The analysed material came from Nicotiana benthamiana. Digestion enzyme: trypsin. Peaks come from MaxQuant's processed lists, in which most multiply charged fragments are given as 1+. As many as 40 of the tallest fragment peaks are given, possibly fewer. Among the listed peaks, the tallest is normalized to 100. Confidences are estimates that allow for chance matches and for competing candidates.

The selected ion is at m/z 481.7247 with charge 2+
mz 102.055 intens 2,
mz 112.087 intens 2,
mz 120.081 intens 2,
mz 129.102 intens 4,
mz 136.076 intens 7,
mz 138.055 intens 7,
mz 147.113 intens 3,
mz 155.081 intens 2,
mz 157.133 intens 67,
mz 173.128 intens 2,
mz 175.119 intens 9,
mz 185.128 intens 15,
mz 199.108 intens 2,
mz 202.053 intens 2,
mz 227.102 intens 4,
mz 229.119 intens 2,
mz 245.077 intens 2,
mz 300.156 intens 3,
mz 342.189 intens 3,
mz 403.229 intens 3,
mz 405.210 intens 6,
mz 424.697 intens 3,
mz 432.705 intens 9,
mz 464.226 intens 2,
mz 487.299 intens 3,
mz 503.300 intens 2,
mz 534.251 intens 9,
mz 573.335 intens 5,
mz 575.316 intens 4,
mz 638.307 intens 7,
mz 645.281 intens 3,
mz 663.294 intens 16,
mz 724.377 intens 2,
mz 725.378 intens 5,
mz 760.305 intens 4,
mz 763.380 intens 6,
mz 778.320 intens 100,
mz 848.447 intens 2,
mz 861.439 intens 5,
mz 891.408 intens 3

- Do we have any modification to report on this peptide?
  No modifications to list.

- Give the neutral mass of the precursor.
  It comes to 961.435 Da, via (m/z − 1.00728) × 2.

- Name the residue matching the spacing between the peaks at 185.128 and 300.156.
  A gap of 115.028 fits aspartate (D), residue mass 115.027.

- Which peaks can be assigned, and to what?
  778.320 is y6, 157.133 is a2, 663.294 is y5, 185.128 is b2, 175.119 is y1, 534.251 is y4, 405.210 is y3, 760.305 is y6-18, 300.156 is b3, 891.408 is y7, 645.281 is y5-18, 112.087 is R-17 immonium, 245.077 is int DE, 102.055 is E immonium, 229.119 is int ID

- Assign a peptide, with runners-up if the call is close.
  #1 AIDEETER [secure]

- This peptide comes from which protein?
  25S rRNA (Cytosine-C(5))-methyltransferase nop2-like (LOC104212585, A0A1U7VD14, Nicotiana sylvestris), residues 115 to 122 (shared; other genes: 2).

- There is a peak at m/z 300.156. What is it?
  The signal at m/z 300.156 is annotated b3: the first 3 residues (AID), charge 1+.